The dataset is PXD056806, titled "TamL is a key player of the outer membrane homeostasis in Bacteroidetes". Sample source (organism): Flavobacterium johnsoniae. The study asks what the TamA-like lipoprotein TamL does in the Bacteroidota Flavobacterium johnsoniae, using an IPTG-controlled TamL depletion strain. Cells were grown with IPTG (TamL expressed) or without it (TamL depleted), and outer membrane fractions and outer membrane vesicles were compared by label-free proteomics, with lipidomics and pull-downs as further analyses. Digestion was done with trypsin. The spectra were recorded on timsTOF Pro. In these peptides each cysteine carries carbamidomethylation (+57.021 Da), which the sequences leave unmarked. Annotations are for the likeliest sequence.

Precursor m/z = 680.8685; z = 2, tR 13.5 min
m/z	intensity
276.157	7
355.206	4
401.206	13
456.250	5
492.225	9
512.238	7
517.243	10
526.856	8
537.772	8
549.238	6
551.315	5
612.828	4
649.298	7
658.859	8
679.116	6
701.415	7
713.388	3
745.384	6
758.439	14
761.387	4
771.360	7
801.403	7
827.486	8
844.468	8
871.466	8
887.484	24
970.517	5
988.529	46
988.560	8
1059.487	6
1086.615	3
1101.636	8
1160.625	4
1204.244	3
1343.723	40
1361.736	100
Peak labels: 276.157 (y2), 701.415 (y6), 758.439 (y7), 887.484 (y8), 988.529 (y9), 1101.636 (y10), 551.315 (y10++), 970.517 (y9-H2O), 456.250 (b5-H2O), 401.206 (internal-ITEG)
Peptide call: TGTITEGKPTVEK
Confidence: 99%
Modifications: none
Elemental formula: C58H101N15O22
Share of listed intensity explained: 32%
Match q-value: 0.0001
Observed mass: 1359.722 Da